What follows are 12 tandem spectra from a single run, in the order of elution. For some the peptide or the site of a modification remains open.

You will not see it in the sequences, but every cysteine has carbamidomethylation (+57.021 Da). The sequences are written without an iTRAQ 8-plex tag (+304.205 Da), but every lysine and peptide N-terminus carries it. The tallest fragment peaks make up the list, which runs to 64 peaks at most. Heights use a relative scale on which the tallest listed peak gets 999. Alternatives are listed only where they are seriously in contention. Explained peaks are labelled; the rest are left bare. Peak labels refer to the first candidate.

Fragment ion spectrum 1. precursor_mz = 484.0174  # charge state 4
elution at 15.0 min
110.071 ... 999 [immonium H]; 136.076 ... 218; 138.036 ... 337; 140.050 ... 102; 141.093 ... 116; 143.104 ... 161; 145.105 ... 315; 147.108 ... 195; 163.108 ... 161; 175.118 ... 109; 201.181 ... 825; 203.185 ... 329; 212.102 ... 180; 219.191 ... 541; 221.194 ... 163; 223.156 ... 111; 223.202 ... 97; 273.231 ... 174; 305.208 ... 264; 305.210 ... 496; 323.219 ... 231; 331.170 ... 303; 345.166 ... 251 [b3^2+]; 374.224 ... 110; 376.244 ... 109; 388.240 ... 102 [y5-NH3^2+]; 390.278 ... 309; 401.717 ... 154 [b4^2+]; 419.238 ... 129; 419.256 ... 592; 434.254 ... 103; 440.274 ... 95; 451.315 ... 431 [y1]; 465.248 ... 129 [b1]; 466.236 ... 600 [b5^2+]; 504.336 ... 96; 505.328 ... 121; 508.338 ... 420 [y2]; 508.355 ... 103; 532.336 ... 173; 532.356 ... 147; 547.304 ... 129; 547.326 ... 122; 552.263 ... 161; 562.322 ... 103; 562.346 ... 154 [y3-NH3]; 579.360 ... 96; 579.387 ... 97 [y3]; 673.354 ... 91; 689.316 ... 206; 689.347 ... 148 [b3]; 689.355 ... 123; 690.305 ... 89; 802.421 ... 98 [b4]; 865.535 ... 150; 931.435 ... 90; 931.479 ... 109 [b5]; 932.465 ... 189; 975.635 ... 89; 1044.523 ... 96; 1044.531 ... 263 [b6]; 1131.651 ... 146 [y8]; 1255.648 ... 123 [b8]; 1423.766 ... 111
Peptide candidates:
* CSHLEIPNVAGK, 99%
Theoretical neutral mass: 1932.0712 Da; Intensity explained: 31%

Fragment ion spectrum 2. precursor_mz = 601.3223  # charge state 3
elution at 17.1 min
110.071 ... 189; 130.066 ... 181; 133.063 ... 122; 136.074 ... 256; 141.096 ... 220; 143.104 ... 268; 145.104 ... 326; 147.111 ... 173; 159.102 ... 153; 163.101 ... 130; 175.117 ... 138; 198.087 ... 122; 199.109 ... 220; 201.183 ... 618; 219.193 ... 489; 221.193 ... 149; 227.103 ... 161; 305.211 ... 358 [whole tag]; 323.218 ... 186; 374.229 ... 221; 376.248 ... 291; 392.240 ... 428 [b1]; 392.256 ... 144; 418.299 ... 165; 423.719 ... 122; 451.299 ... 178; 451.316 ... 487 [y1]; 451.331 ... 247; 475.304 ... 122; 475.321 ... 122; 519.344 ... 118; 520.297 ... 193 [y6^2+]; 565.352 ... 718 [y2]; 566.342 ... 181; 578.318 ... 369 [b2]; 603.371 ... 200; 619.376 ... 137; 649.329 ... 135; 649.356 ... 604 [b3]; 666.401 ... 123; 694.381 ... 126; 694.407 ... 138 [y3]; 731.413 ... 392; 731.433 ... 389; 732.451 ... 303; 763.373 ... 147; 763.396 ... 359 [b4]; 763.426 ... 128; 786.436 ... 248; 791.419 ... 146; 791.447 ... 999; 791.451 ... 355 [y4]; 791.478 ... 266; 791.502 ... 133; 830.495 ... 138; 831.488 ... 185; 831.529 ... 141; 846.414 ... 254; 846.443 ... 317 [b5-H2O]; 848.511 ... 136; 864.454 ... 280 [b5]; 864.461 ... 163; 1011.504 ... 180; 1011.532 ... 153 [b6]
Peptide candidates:
* SWANTFPENK, 99%
Theoretical neutral mass: 1800.9620 Da; Intensity explained: 30%

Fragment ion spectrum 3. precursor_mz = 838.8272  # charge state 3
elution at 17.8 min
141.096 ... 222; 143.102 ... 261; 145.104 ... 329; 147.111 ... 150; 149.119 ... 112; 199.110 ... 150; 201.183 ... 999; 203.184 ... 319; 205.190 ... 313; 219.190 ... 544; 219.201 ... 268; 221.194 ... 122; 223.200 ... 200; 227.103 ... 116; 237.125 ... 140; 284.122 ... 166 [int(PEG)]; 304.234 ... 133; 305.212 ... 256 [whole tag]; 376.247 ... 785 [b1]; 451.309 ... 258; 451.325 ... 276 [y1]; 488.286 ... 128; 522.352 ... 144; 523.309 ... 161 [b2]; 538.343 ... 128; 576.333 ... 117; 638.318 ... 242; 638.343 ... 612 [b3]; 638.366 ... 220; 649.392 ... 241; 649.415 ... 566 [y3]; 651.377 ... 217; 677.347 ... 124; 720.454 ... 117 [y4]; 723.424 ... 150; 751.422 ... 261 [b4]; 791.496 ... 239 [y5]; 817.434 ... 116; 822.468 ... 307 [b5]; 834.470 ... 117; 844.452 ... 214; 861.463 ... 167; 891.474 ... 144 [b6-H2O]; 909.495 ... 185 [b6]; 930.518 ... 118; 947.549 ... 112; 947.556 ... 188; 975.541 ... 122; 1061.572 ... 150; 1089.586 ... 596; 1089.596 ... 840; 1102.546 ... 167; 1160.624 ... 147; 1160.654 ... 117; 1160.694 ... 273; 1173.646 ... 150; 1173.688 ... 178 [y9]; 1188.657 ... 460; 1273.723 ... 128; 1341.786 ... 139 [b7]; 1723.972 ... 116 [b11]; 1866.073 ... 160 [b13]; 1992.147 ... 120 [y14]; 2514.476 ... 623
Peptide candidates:
* AFDLASKPEGVAAPTK, 99%
Theoretical neutral mass: 2513.4622 Da; Intensity explained: 30%

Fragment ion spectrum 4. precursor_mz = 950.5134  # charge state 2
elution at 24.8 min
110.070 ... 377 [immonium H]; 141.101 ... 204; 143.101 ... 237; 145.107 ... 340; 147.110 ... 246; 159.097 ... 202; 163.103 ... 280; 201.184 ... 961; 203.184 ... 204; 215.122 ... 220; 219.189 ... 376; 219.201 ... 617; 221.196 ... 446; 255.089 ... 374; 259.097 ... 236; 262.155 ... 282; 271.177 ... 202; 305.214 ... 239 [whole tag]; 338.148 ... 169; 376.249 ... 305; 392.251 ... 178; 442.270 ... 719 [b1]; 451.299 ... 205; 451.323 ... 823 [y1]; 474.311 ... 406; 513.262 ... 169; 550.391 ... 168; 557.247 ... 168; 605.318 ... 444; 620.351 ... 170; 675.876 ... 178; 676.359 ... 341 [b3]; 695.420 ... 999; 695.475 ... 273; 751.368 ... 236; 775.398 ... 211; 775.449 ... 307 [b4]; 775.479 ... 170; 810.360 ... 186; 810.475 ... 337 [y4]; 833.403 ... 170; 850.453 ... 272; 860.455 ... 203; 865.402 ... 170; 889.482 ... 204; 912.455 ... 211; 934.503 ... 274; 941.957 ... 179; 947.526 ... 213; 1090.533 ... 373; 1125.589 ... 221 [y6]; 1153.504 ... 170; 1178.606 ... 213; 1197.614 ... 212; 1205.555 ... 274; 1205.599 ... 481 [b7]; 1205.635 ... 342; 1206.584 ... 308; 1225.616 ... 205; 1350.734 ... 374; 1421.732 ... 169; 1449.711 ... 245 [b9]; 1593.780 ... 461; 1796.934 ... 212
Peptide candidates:
* HYAVWEDPFK, 98%
Theoretical neutral mass: 1899.0140 Da; Intensity explained: 21%

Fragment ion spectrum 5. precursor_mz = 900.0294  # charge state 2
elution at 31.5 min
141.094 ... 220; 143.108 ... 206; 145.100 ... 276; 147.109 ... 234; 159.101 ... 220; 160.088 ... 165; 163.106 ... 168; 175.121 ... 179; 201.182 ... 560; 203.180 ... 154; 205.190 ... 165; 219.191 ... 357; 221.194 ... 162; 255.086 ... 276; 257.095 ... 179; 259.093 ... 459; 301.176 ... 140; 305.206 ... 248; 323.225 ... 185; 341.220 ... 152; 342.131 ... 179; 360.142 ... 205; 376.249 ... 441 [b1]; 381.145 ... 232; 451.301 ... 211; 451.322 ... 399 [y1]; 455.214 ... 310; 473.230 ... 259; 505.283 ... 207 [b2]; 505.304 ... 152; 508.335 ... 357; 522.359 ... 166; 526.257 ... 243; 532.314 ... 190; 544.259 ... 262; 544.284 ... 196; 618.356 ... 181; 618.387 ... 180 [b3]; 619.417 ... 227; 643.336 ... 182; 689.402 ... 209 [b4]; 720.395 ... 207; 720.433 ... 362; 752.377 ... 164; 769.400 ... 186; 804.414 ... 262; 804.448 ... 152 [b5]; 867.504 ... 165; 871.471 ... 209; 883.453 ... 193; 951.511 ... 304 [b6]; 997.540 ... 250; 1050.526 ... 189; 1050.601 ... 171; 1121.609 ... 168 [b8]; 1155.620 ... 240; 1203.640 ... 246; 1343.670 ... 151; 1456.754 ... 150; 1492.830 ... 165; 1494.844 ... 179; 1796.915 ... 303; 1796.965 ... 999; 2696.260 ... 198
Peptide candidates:
* AEIADFVAINK, 90%
Theoretical neutral mass: 1798.0450 Da; Intensity explained: 13%

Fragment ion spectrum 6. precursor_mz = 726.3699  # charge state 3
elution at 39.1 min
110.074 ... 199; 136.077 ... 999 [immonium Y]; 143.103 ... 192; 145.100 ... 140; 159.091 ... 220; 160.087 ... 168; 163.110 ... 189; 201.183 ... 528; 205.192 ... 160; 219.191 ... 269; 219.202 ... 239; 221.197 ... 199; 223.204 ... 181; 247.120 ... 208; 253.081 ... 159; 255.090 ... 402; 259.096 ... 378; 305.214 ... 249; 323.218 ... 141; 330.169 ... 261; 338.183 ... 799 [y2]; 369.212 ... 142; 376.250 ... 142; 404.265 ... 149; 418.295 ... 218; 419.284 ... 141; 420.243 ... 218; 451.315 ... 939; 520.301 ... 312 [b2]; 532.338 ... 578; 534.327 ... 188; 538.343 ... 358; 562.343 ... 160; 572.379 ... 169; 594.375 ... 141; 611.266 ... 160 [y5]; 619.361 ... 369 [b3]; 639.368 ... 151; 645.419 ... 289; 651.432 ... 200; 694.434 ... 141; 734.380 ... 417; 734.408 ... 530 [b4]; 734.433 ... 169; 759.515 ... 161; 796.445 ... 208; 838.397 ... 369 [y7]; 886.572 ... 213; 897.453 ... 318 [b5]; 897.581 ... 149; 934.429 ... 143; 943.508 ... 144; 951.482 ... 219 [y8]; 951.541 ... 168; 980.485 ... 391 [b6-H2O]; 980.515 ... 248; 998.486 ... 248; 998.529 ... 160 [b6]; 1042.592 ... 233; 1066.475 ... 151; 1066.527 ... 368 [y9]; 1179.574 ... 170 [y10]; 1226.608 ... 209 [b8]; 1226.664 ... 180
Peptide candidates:
* TNVDYTIDLLNASDYR, 99%
Theoretical neutral mass: 2176.0955 Da; Intensity explained: 32%

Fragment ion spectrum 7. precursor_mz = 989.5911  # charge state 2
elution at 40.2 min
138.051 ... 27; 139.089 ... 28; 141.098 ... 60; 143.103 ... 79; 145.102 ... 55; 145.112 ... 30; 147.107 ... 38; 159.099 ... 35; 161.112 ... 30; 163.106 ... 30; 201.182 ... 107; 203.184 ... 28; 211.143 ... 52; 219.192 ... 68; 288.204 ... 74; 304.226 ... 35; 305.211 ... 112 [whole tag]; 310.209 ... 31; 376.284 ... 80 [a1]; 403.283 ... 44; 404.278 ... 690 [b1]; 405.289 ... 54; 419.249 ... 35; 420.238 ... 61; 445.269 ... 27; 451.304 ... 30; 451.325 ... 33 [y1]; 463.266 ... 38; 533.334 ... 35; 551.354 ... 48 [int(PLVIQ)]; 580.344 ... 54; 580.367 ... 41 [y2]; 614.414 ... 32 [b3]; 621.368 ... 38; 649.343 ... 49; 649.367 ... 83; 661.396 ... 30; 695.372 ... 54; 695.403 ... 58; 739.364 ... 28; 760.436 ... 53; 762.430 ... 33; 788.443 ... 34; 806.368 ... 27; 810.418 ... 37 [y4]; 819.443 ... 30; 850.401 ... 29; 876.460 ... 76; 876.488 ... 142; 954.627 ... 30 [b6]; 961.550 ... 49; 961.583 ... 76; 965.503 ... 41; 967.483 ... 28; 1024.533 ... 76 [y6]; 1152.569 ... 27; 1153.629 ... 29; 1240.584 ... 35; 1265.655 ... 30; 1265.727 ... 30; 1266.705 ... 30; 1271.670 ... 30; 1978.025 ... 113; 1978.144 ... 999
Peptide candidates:
* VPLVIQLTDDEK, 95%
Theoretical neutral mass: 1977.1608 Da; Intensity explained: 25%

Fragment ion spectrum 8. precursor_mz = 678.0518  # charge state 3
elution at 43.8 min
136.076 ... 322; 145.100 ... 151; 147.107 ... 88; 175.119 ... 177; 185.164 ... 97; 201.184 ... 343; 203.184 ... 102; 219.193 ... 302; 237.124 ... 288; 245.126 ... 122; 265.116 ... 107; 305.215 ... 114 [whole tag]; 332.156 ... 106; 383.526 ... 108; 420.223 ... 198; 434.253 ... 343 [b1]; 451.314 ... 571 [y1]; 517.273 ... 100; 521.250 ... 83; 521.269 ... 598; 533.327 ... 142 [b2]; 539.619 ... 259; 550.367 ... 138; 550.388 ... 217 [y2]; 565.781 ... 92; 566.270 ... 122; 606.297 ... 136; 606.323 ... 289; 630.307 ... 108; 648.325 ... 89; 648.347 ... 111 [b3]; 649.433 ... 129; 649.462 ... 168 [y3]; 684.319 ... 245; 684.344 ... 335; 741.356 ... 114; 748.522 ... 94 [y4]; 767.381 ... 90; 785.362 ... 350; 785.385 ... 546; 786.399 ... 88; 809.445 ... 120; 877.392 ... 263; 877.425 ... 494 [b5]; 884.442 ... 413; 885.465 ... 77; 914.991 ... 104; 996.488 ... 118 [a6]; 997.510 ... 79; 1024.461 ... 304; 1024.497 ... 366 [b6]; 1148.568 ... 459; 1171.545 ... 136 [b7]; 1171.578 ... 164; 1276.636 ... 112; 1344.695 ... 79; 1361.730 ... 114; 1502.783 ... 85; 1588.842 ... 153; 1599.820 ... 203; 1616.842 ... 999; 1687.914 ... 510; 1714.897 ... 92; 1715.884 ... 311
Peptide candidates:
* EVDNDFFLVVVK, 99%
Theoretical neutral mass: 2031.1502 Da; Intensity explained: 21%
Likely interfering peptide: WDRRDDQILNVLVTYTASSR/4 at m/z 678.86, with y1 175.119, y4 420.223, y5 521.269, b2 606.323, y7 785.385, b6 1148.568, b7 1276.636, b10 1616.842

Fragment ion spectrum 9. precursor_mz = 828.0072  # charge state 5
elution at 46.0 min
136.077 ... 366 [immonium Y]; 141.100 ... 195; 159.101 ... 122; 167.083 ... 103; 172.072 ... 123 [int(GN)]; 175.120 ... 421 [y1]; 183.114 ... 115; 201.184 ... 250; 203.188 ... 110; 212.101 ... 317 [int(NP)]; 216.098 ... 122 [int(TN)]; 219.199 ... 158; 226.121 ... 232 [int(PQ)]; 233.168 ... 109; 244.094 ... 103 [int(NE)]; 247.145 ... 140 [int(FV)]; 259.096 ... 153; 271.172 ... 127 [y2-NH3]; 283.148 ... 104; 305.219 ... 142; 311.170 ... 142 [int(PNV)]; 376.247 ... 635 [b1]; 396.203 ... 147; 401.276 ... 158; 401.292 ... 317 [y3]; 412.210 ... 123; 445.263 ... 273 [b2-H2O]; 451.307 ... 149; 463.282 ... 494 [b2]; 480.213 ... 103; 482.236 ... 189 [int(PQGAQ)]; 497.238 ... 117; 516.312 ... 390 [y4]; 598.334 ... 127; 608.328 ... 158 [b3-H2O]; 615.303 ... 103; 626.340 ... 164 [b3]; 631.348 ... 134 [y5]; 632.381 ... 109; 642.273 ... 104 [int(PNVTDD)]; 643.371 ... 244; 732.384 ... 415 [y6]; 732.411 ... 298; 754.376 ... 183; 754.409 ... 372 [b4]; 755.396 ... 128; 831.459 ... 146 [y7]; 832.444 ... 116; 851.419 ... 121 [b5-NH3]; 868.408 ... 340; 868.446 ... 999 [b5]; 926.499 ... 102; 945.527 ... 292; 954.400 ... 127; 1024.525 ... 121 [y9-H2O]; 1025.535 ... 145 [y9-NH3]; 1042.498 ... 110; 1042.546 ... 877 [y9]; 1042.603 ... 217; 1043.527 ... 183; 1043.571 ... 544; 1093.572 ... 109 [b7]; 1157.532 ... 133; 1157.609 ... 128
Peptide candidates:
* ASYQNPQGAQNENDPTNTTIFVGNLDPNVTDDLLR, 90%
Theoretical neutral mass: 4135.0037 Da; Intensity explained: 59%

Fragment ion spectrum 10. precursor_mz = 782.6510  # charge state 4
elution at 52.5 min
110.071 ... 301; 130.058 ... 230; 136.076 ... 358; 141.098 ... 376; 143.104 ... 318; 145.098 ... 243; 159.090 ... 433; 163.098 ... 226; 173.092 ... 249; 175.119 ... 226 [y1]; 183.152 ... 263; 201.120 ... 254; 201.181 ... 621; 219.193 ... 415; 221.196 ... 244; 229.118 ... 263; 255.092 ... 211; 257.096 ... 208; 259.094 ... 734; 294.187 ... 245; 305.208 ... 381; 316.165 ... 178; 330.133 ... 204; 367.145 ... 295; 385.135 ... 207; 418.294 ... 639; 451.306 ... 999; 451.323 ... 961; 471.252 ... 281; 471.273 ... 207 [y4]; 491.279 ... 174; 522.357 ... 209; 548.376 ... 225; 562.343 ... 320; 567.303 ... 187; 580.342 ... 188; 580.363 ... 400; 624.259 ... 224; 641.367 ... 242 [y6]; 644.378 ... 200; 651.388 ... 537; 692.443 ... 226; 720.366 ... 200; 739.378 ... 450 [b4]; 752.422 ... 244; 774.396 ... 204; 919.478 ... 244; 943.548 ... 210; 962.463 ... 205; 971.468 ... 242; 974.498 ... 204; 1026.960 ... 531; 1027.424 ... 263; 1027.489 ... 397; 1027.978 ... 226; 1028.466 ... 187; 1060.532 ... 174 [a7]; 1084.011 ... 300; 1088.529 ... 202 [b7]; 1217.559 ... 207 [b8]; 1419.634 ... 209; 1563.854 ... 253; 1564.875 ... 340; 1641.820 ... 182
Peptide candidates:
* GTFEFSDELANLTINAEAGDSAVPAQR, 60%

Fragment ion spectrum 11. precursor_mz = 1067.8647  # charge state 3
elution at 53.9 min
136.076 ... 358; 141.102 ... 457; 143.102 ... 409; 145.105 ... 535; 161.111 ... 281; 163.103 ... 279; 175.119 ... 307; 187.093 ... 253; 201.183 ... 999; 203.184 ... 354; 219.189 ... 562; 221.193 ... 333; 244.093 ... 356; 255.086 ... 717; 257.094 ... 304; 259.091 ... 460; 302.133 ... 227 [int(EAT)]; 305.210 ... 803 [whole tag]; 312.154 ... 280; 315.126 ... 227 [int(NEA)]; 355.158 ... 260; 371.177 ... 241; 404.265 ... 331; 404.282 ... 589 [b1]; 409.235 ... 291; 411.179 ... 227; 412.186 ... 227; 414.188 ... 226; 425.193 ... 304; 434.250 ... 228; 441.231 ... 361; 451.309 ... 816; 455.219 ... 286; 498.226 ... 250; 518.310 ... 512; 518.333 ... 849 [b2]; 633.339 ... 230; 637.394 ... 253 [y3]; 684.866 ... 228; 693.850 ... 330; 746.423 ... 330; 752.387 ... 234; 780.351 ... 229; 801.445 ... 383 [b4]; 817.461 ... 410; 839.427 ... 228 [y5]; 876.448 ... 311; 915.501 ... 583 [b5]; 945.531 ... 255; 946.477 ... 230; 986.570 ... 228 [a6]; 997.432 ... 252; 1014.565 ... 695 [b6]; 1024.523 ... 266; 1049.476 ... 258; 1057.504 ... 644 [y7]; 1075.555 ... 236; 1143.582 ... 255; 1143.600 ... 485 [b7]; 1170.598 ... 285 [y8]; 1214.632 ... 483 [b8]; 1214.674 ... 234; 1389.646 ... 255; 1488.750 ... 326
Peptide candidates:
* VNPWNVEATAEAMNEAISMSDGEK, 90%
Theoretical neutral mass: 3200.5579 Da; Intensity explained: 29%

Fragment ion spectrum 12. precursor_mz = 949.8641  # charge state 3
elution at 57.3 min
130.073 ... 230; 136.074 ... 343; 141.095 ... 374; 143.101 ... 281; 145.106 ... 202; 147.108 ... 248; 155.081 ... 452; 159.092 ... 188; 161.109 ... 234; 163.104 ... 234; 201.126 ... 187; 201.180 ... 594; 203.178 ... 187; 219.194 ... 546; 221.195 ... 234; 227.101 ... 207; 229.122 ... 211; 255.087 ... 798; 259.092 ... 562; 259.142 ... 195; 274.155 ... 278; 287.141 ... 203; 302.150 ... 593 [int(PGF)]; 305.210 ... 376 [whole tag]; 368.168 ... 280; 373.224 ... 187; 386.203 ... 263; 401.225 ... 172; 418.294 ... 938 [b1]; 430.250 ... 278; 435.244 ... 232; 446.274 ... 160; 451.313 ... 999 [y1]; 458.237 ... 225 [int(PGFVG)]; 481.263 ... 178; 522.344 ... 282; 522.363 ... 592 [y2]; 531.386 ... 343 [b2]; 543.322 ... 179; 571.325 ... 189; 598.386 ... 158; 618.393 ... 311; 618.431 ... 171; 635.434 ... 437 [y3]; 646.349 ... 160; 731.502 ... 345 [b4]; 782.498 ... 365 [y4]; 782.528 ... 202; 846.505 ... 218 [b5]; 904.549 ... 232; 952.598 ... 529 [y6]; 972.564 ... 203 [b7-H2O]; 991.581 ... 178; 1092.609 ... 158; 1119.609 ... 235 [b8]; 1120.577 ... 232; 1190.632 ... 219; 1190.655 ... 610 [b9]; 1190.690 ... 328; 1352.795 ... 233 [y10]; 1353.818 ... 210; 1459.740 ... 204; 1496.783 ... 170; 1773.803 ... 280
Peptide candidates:
* ILSIDGSEAMSSPGFVGLFLAK, 90%
Theoretical neutral mass: 2846.5713 Da; Intensity explained: 36%

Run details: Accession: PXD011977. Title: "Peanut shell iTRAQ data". The biological source of the sample is Arachis hypogaea. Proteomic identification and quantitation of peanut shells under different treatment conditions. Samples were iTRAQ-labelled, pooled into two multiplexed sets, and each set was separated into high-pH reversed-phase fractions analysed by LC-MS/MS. The digesting enzyme was trypsin. Tandem mass spectra were obtained on TripleTOF 5600.